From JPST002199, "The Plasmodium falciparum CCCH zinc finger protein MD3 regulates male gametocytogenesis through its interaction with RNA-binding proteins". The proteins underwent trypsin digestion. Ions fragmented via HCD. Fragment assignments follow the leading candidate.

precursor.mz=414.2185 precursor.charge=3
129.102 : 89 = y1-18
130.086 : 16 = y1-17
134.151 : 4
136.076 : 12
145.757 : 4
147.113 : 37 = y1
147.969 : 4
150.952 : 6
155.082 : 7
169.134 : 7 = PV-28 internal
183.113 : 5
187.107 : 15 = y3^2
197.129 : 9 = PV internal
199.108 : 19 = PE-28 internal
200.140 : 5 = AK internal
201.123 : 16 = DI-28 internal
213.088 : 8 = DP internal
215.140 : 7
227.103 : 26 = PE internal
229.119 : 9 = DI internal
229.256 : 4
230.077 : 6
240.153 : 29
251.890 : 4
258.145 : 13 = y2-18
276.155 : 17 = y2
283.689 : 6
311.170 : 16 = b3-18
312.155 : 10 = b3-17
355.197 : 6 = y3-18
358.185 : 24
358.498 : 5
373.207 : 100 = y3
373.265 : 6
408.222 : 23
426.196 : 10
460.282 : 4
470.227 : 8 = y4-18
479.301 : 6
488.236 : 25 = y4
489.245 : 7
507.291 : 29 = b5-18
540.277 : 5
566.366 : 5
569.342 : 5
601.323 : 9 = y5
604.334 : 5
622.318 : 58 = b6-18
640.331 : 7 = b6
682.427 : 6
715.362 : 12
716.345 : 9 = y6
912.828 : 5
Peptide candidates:
* EAKPVDIDPEK	firm, 99%
PTMs: none | Monoisotopic mass: 1239.6347 Da | Cleavages seen: 6 of 10 | Cleavage: one end was not made by the enzyme